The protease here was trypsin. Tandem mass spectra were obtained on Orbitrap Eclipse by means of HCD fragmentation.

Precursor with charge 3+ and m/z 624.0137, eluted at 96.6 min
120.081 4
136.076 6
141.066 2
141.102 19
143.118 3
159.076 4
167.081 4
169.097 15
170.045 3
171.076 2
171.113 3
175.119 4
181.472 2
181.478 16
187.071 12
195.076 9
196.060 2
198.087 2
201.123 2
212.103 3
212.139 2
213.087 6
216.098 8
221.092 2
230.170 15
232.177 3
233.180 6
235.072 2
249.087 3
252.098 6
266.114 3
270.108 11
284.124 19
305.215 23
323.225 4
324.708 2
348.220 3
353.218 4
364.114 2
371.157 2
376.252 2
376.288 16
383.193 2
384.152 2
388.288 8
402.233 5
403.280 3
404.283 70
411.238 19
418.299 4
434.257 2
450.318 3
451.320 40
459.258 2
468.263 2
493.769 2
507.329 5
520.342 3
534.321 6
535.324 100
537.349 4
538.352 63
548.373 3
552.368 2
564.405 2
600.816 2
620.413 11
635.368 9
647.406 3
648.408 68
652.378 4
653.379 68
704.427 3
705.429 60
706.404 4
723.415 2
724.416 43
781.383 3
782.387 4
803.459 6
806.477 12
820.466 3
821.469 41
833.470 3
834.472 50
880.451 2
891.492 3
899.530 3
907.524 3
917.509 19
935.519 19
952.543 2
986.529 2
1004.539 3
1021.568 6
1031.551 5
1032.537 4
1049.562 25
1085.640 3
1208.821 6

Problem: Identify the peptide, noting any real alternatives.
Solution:
1. [TMTpro]-VMLGETNPADSK[TMTpro] - very strong

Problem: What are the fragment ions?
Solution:
- 141.102: PA-CO internal
- 143.118: LG-CO internal
- 159.076: GE-CO internal
- 169.097: PA internal
- 171.113: LG internal
- 187.071: GE internal
- 198.087: TN-H2O internal
- 212.103: NP internal
- 216.098: TN internal
- 284.124: PAD internal
- 305.215: intact tag
- 371.157: PADS internal
- 376.288: a1
- 402.233: y5-H2O^2
- 404.283: b1
- 411.238: y5^2
- 451.320: y1
- 459.258: y6-H2O^2
- 468.263: y6^2
- 507.329: a2
- 520.342: y2-H2O
- 535.324: b2
- 538.352: y2
- 620.413: a3
- 635.368: y3-H2O
- 648.408: b3
- 653.379: y3
- 705.429: b4
- 706.404: y4-H2O
- 724.416: y4
- 803.459: y5-H2O
- 806.477: a5
- 821.469: y5
- 834.472: b5
- 907.524: a6
- 917.509: b6-H2O
- 935.519: b6
- 1021.568: a7
- 1031.551: b7-H2O
- 1032.537: b7-NH3
- 1049.562: b7